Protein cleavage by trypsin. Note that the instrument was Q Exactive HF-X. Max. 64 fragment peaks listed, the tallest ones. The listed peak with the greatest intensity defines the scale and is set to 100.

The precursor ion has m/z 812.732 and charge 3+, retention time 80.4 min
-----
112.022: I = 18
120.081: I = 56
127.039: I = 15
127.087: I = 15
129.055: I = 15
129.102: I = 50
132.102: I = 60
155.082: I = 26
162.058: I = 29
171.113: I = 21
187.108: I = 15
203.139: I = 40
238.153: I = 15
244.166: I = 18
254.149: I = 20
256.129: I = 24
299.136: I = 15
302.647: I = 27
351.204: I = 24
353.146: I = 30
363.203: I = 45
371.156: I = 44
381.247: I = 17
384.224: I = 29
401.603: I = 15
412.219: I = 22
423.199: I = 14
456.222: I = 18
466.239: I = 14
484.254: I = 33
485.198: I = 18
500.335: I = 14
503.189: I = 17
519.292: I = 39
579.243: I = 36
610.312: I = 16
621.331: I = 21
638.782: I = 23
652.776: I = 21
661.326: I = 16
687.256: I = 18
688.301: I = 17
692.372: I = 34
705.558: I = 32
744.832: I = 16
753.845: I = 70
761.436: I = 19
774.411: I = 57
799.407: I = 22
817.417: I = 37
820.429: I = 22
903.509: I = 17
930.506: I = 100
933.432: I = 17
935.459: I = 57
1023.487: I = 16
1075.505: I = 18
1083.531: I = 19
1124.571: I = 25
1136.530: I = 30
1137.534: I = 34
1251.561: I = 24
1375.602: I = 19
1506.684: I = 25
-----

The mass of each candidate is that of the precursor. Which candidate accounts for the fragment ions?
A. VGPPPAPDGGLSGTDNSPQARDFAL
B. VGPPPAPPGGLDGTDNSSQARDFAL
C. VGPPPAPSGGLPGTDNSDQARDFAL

C, VGPPPAPSGGLPGTDNSDQARDFAL. Ion types: b and y; matched: 8 for A, 8 for B and 15 for C.

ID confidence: very strong, 99%
Peak annotations: 132.102 (y1 +L), 203.139 (y2 +A), 621.331 (y5 +RDF), 692.372 (y6 +A), 820.429 (y7 +Q), 935.459 (y8 +D), 1136.530 (y10 +NS), 1251.561 (y11 +D), 1506.684 (y14 +PGT), 753.845 (y14²⁺), 254.149 (b3 +VGP), 351.204 (b4 +P), 519.292 (b6 +PA), 817.417 (b10), 930.506 (b11 +L), 744.832 (y14-H2O²⁺), 799.407 (b10-H2O), 129.102 (a2), 127.087 (int(GP-CO)), 155.082 (int(GP)), 171.113 (int(GL)), 256.129 (int(APS)), 299.136 (int(PSGG)), 363.203 (int(PPPA)), 371.156 (int(PGTD)), 412.219 (int(PSGGL)), 485.198 (int(PGTDN)), 120.081 (imm(F)), 1137.534 (y10 M+1)